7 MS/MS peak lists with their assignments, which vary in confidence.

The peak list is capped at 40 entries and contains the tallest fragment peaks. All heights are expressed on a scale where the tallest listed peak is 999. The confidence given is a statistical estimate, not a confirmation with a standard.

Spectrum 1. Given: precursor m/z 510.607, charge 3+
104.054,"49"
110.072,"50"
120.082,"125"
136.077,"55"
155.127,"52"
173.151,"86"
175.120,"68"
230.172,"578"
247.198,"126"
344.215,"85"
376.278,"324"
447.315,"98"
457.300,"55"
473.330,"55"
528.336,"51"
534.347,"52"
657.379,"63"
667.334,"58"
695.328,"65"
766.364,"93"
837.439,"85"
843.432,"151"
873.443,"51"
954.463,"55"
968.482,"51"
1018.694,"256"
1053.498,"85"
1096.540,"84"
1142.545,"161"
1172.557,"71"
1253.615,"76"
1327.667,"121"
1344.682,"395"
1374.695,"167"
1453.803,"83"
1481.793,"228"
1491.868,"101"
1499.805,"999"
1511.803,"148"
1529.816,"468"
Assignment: (+229.16)-NIAEAVMSAK(+229.16) plus a calcium ion in place of two protons (+37.947 Da), site not determined
Conf.: tentative, 40%
Observed mass: 1528.799 Da
Peaks accounted for:
y1+ +K(+229.16): 376.278
y2+ +A: 447.315
y3+ +S: 534.347
b1+ +(+229.16)-N: 344.215
b2+ +I: 457.300
b3+ +A: 528.336
b4+ +E(+37.95): 695.328
b5+ +A: 766.364
a4+: 667.334
p+: 1529.816
imm(M): 104.054
tag ion: 230.172

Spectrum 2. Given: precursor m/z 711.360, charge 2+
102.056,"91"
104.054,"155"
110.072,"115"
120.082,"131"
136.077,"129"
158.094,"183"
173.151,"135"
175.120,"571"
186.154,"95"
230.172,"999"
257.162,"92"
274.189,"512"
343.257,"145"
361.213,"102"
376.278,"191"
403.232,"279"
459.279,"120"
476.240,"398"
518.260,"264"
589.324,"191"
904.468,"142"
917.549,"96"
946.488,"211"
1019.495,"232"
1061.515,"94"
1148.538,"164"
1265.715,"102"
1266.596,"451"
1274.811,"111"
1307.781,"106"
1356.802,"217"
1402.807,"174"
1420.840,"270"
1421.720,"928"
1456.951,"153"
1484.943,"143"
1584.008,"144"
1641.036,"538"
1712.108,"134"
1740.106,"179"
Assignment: (+229.16)-MDLLSDDEVR
Conf.: confident, 99%
Calculated mass: 1420.7071 Da
Matched intensity: 59%
Observed mass: 1420.705 Da
Cleavage: one end was not made by the enzyme
Peaks accounted for:
y1+ +R: 175.120
y2+ +V: 274.189
y3+ +E: 403.232
y4+ +D: 518.260
y8+: 946.488
y9+ +D: 1061.515
b1+ +(+229.16)-M: 361.213
b2+ +D: 476.240
b3+ +L: 589.324
b6+ +LSD: 904.468
b7+ +D: 1019.495
b8+ +E: 1148.538
y1-NH3+: 158.094
y2-NH3+: 257.162
p+: 1421.720
imm(E): 102.056
imm(M): 104.054
tag ion: 230.172

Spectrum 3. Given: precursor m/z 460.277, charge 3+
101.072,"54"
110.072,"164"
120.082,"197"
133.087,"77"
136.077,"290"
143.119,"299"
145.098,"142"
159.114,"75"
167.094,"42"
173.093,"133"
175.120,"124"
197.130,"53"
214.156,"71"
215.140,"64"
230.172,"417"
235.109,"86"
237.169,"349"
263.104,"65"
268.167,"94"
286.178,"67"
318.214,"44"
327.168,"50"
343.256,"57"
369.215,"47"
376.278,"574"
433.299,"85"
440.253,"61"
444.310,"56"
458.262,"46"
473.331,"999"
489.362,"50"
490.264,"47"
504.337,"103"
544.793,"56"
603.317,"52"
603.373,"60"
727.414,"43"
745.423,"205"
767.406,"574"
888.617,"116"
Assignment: TALTAYVSVPK(+229.16)
Conf.: confident, 99%
Calculated mass: 1377.8071 Da
Matched intensity: 56%
Observed mass: 1377.809 Da
Peaks accounted for:
y1+ +K(+229.16): 376.278
y2+ +P: 473.331
y2++: 237.169
b2+ +TA: 173.093
b3+ +L: 286.178
b5+ +TA: 458.262
b3-H2O+: 268.167
b4-H2O+: 369.215
b5-H2O+: 440.253
b6-H2O+: 603.317
a2+: 145.098
internal VP: 197.130
internal LT: 215.140
internal AY: 235.109
imm(Y): 136.077
tag ion: 230.172

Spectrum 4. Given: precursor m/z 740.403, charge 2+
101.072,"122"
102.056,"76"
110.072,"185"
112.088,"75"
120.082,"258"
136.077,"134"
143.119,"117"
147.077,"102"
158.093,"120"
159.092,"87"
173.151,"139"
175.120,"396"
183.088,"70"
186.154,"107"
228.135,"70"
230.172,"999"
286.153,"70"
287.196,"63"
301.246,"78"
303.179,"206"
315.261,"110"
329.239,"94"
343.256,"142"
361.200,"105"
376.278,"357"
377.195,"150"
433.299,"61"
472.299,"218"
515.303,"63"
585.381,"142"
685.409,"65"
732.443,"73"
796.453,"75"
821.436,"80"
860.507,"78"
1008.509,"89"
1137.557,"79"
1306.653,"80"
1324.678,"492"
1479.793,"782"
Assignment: (+229.16)-LEIFQTSEQR
Conf.: confident, 99%
Calculated mass: 1478.7932 Da
Matched intensity: 48%
Observed mass: 1478.791 Da
Cleavage: one end was not made by the enzyme
Peaks accounted for:
y1+ +R: 175.120
y2+ +Q: 303.179
y8+: 1008.509
y9+ +E: 1137.557
b1+ +(+229.16)-L: 343.256
b2+ +E: 472.299
b3+ +I: 585.381
b4+ +F: 732.443
b5+ +Q: 860.507
y1-NH3+: 158.093
y2-NH3+: 286.153
a1+: 315.261
imm(Q): 101.072
imm(E): 102.056
imm(R-NH3): 112.088
imm(F): 120.082
tag ion: 230.172

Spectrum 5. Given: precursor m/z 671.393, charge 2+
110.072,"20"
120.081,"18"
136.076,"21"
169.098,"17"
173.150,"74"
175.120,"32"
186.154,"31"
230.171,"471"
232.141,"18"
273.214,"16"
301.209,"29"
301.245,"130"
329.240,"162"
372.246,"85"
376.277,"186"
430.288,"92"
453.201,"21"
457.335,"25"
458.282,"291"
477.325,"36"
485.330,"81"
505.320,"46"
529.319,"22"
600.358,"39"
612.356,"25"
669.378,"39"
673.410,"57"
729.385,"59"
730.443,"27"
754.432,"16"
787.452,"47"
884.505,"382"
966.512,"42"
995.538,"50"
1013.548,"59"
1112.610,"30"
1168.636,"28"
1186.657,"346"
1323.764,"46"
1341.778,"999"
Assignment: (+229.16)-VEPGGPAEK(+229.16)
Conf.: confident, 99%
Calculated mass: 1340.7706 Da
Matched intensity: 73%
Observed mass: 1340.771 Da
Cleavage: one end was not made by the enzyme
Peaks accounted for:
y1+ +K(+229.16): 376.277
y2+ +E: 505.320
y4+ +PA: 673.410
y6+ +GG: 787.452
y7+ +P: 884.505
y8+ +E: 1013.548
b1+ +(+229.16)-V: 329.240
b2+ +E: 458.282
b4+ +PG: 612.356
b5+ +G: 669.378
b8+ +PAE: 966.512
y8-H2O+: 995.538
a1+: 301.245
a2+: 430.288
p+: 1341.778
tag ion: 230.171

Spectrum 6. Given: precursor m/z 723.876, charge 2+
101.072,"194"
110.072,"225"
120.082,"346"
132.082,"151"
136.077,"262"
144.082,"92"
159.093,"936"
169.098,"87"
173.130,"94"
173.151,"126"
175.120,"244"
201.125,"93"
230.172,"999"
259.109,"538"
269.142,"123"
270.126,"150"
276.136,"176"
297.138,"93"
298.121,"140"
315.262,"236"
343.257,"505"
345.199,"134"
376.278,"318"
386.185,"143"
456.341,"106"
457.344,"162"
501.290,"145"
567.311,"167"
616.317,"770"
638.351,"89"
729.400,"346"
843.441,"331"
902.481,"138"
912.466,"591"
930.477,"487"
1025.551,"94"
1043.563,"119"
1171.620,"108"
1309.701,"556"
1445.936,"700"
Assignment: (+229.16)-DGVDLNSIQWA
Conf.: confident, 99%
Calculated mass: 1445.7353 Da
Matched intensity: 50%
Observed mass: 1445.737 Da
Cleavage: one end was not made by the enzyme
Peaks accounted for:
y2+ +WA: 276.136
b1+ +(+229.16)-D: 345.199
b3+ +GV: 501.290
b4+ +D: 616.317
b5+ +L: 729.400
b6+ +N: 843.441
b7+ +S: 930.477
b8+ +I: 1043.563
b9+ +Q: 1171.620
y3-H2O+: 386.185
b7-H2O+: 912.466
b8-H2O+: 1025.551
a7+: 902.481
imm(Q): 101.072
imm(W): 159.093
tag ion: 230.172

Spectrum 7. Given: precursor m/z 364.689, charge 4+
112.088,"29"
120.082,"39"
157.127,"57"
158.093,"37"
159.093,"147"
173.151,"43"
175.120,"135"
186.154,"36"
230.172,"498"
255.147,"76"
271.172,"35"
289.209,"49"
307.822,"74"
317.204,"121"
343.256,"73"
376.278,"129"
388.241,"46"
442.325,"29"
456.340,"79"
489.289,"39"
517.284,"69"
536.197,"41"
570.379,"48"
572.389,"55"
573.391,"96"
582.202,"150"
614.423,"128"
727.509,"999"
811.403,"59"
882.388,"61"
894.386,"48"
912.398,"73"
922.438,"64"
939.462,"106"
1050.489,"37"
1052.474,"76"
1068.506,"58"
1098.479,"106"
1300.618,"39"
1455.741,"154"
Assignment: unknown
Observed mass: 1454.727 Da

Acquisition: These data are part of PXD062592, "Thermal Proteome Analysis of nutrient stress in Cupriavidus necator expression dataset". The sample was obtained from Cupriavidus necator H16. Proteolytic enzyme: trypsin. Instrument | Q Exactive. Fragment m/z values are singly charged equivalents where a charge could be assigned, and as recorded otherwise.